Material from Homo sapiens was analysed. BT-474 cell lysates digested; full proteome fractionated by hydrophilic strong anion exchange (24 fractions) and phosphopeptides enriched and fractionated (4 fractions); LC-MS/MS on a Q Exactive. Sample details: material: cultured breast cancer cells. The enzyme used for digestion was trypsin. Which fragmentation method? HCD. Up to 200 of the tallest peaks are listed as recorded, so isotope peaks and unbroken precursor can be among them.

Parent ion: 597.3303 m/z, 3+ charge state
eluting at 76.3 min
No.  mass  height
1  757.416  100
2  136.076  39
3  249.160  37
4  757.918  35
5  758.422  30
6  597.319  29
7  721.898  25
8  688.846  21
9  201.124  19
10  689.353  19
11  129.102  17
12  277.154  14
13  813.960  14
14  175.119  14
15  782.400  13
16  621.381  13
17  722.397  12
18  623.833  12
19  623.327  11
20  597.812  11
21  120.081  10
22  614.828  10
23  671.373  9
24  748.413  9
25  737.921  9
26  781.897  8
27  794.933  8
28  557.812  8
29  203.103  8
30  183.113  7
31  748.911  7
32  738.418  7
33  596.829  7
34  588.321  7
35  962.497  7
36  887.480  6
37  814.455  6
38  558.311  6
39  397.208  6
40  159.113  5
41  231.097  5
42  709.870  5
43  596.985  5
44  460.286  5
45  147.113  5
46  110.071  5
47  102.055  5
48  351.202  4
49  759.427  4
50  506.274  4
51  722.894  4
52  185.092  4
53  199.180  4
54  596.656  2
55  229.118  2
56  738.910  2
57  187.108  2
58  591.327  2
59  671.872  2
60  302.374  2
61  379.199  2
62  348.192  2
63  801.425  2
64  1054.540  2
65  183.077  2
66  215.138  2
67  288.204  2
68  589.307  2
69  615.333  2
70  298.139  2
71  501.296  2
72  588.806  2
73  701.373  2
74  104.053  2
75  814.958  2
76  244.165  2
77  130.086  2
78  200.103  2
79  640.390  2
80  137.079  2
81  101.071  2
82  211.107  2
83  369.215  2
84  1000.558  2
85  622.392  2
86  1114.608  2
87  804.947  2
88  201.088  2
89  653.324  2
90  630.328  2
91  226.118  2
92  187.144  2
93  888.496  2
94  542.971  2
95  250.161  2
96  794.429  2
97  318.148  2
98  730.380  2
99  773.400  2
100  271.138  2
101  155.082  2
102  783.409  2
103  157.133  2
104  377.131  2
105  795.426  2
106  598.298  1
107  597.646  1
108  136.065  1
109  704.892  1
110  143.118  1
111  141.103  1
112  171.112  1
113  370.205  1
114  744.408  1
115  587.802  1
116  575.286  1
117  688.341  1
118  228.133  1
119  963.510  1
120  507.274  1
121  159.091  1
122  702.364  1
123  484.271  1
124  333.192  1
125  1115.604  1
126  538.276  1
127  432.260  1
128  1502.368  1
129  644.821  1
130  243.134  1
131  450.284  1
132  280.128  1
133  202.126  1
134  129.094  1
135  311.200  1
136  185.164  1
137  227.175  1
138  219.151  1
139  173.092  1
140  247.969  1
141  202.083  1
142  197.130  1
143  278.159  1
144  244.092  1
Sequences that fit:
- YLATLNFVHRDLATR, probability 0.99
Modifications: none | Theoretical neutral mass: 1788.9635 Da | Matched intensity: 54% | Protein's organism: Homo sapiens | Residues whose order the peaks leave open: V8-D11, L12-T14
Peak labels:
110.071,H immonium
120.081,F immonium
136.076,Y immonium
137.079,Y immonium 13C
155.082,internal AT-H2O
173.092,internal AT
175.119,y1+
187.144,internal TL-CO
197.130,internal TL-H2O
201.124,internal DL-CO
202.126,internal DL-CO 13C
215.138,internal TL
228.133,internal LN
229.118,internal DL
249.160,a2+
250.161,a2+ 13C
277.154,b2+
278.159,b2+ 13C
348.192,b3+
460.286,y4+
484.271,y8++
542.971,y14+++
557.812,y9++
558.311,y9++ 13C
591.327,parent-H2O+++
614.828,y10++
615.333,y10++ 13C
671.373,y11++
671.872,y11++ 13C
721.898,y12++
722.397,y12++ 13C
722.894,y12++ 13C2
748.413,y13-H2O++
748.911,y13-H2O++ 13C
757.416,y13++
757.918,y13++ 13C
758.422,y13++ 13C2
804.947,y14-H2O++
813.960,y14++
814.455,y14++ 13C
814.958,y14++ 13C2
1114.608,y9+
1115.604,y9+ 13C